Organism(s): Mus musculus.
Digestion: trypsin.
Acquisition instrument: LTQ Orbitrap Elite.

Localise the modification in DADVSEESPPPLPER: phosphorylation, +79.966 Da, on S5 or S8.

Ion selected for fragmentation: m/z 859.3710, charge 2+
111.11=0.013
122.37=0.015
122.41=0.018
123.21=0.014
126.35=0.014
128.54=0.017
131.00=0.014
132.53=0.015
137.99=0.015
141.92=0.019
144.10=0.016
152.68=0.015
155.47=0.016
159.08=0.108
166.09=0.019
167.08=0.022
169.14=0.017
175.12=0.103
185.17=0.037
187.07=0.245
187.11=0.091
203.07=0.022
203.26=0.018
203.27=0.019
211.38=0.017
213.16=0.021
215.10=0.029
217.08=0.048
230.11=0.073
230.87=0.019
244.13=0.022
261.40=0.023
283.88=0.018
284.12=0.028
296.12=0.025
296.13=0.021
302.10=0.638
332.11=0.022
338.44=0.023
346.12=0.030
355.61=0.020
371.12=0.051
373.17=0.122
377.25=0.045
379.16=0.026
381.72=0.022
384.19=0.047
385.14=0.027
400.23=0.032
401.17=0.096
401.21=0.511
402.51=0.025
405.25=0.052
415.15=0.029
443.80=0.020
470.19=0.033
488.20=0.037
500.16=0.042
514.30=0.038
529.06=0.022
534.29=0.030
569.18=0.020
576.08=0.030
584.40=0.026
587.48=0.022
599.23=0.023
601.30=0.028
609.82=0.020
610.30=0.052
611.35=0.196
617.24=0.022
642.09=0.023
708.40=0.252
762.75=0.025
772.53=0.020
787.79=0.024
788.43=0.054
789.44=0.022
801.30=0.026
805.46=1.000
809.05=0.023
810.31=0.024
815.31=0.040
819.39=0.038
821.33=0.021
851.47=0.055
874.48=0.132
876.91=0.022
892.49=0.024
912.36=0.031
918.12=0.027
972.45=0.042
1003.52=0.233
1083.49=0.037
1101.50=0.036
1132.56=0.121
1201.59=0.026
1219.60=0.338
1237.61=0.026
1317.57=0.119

Answer: S8 (DADVSEES[Phospho]PPPLPER). ion(s): b5 at 488.20, y8 at 972.45 and y9 at 1101.50 | fits: S8 | does not fit: S5.

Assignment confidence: 99%
What each peak is: {"805.46": "y7", "302.10": "b3", "401.21": "y3", "1219.60": "y11-98", "708.40": "y6", "187.07": "b2", "1003.52": "y9-98", "611.35": "y5", "874.48": "y8-98", "373.17": "a4", "1132.56": "y10-98", "1317.57": "y11", "159.08": "a2", "175.12": "y1", "401.17": "b4", "187.11": "internal VS", "788.43": "y7-17", "405.25": "internal PPPL", "610.30": "y11-98^2", "217.08": "internal SE", "384.19": "y3-17", "972.45": "y8", "815.31": "b8-98", "514.30": "y4", "488.20": "b5", "1083.49": "y9-18", "1101.50": "y9", "470.19": "b5-18", "912.36": "b9-98", "346.12": "internal SEE", "534.29": "internal PPLPE", "215.10": "internal DV", "599.23": "b6-18", "617.24": "b6"}